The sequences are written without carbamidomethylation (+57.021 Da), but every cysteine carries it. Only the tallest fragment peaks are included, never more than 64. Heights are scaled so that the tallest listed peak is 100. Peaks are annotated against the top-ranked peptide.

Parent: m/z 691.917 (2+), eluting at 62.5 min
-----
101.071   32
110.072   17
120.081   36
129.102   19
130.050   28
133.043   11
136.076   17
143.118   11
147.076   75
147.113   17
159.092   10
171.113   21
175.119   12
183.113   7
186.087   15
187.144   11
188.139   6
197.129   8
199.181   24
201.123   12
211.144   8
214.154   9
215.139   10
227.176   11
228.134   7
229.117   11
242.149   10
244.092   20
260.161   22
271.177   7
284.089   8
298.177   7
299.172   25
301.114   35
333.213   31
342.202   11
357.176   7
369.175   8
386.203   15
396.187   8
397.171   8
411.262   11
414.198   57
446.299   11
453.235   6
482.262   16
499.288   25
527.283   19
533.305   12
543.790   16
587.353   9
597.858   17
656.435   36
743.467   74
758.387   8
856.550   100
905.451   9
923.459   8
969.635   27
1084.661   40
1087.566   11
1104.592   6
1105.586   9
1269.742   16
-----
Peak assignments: 101.071 = immonium Q; 129.102 = y1-H2O; 143.118 = a2; 147.113 = y1; 171.113 = b2; 183.113 = internal IS-H2O; 186.087 = internal GQ; 199.181 = internal II-CO; 201.123 = internal IS; 211.144 = internal PL; 227.176 = internal II; 229.117 = internal DI; 244.092 = internal QD; 271.177 = a3; 298.177 = internal ISP; 299.172 = b3; 301.114 = internal GQD; 333.213 = y3; 342.202 = internal DII; 357.176 = internal QDI; 386.203 = a4; 396.187 = b4-H2O; 397.171 = b4-NH3; 411.262 = internal IISP; 414.198 = b4; 446.299 = y4; 499.288 = a5; 527.283 = b5; 597.858 = y11-H2O++; 656.435 = y6; 743.467 = y7; 856.550 = y8; 969.635 = y9; 1084.661 = y10; 1269.742 = y12
Top hit: IGQDIISPLISVK, almost certain, 99%
Share of listed intensity explained: 66% | Bond coverage: 10 of 12 | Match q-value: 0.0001 | Precursor neutral mass: 1381.819 Da

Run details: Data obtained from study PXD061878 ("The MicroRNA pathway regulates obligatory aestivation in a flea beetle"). Sampled organism(s): Psylliodes chrysocephalus. Recorded for this sample: material: whole body, adult females (pool of 4). Digest: trypsin. Precursors were fragmented using HCD; instrument: Q Exactive.